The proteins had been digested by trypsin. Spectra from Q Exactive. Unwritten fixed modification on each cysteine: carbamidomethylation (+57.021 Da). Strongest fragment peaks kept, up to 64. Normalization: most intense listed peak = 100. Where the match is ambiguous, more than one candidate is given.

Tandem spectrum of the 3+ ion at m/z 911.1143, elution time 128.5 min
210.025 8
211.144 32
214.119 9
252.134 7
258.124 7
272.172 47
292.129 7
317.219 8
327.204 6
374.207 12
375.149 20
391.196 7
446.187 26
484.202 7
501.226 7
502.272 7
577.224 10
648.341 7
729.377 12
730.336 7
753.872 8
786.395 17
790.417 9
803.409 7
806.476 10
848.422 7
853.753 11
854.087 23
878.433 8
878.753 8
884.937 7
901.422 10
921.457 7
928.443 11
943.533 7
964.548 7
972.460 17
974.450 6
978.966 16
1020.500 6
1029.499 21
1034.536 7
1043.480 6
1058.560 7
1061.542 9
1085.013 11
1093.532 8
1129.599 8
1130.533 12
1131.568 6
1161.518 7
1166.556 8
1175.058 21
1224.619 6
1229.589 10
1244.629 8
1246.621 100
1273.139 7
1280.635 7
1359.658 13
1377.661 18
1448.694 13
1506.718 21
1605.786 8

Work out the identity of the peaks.
y3 = 317.219, y8 = 806.476, y9 = 943.533, y10 = 1058.560, y11 = 1129.599, y12 = 1244.629, y13 = 1359.658, y14 = 1506.718, y14²⁺ = 753.872, y15 = 1605.786, y15²⁺ = 803.409, y16²⁺ = 884.937, y17²⁺ = 928.443, y18²⁺ = 978.966, y19²⁺ = 1029.499, y20²⁺ = 1093.532, y21²⁺ = 1175.058, y23³⁺ = 853.753, y19-H2O²⁺ = 1020.500, y20-NH3²⁺ = 1085.013, y21-NH3²⁺ = 1166.556, b3-H2O = 252.134, PIY internal = 374.207, y23³⁺ iso1 = 854.087

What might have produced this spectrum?
ATPIYQTTSYVFDDADHAASLFGLK (almost certain)